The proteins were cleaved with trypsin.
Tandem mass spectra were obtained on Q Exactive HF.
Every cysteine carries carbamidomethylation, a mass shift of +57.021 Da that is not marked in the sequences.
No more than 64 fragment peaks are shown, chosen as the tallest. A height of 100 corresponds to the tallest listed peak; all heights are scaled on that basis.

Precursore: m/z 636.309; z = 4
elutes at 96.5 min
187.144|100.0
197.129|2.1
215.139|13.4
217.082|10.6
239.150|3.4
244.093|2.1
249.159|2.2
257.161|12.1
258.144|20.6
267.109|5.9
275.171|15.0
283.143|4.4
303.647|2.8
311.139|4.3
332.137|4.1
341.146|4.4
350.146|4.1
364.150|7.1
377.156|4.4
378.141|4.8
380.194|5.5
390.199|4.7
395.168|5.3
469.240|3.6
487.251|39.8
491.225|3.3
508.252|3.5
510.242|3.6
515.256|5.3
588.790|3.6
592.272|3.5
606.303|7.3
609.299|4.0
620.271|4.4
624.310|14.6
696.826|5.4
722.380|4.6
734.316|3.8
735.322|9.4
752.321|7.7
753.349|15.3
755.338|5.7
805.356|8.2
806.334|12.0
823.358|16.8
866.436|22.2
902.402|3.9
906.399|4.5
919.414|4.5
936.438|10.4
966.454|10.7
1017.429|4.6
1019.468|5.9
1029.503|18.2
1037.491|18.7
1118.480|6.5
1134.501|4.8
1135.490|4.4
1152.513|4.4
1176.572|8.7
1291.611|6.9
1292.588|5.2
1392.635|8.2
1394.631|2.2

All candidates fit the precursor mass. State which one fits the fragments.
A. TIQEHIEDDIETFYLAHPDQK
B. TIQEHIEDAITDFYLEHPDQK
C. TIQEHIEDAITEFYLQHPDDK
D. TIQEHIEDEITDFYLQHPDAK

Selected: B, TIQEHIEDAITDFYLEHPDQK. Matched b and y fragment ions: 8 for A, 18 for B, 9 for C and 4 for D.

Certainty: near certain, 99%
Peak identities:
  187.144 a2
  197.129 b2-H2O
  215.139 b2
  217.082 internal TD
  244.093 internal DQ
  257.161 y2-H2O
  258.144 y2-NH3
  267.109 internal EH
  275.171 y2
  283.143 internal FY-CO
  311.139 internal FY
  341.146 internal PDQ
  350.146 internal HPD
  364.150 internal TDF
  377.156 internal QEH-H2O
  380.194 internal EHI
  390.199 y3
  395.168 internal QEH
  469.240 y4-H2O
  487.251 y4
  508.252 internal IQEH
  510.242 b9-H2O²⁺
  515.256 y8²⁺
  588.790 y9²⁺
  592.272 b5-NH3
  606.303 y5-H2O
  609.299 b5
  624.310 y5
  696.826 y11²⁺
  722.380 b6
  753.349 y6
  866.436 y7
  902.402 y15-NH3²⁺
  966.454 b8
  1019.468 b9-H2O
  1029.503 y8
  1037.491 b9
  1176.572 y9
  1291.611 y10
  1392.635 y11